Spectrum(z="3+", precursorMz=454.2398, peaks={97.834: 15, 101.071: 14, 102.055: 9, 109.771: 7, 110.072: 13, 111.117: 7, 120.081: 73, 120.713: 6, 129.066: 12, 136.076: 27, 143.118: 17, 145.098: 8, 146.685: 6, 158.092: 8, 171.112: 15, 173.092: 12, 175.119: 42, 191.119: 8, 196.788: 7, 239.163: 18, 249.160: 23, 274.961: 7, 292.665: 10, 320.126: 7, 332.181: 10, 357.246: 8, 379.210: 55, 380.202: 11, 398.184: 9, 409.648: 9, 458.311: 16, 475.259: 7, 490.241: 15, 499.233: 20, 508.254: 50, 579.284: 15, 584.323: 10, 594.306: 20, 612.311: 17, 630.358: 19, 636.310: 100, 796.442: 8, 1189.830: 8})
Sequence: M(+15.99)IHTLLGAEGFR (confidence 98%)
Calculated monoisotopic mass: 1359.6969 Da | Explained intensity: 66% | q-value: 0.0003 | Precursor neutral mass: 1359.698 Da
Fragment assignments:
101.071	int. GA-CO
102.055	imm. E
110.072	imm. H
120.081	imm. F
129.066	int. GA
143.118	int. LG-CO
158.092	y1-NH3
171.112	int. LG
175.119	y1
379.210	y3
398.184	b3
490.241	y4-H2O
499.233	b4
508.254	y4
579.284	y5
584.323	a5
594.306	b5-H2O
612.311	b5
636.310	y6

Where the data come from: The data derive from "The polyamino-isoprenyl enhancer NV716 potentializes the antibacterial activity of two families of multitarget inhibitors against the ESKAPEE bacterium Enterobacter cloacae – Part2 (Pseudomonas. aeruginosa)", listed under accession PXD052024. Taxonomy: Pseudomonas aeruginosa BWHPSA046. Conditions of this sample: strain: PAO1; material: total cell lysate; extract: streptavidin enrichment of desthiobiotin-clicked proteins. Digested with trypsin. Spectrometer: Q Exactive Plus. Processing: isotope clusters collapsed and converted to charge 1; other peaks left as measured.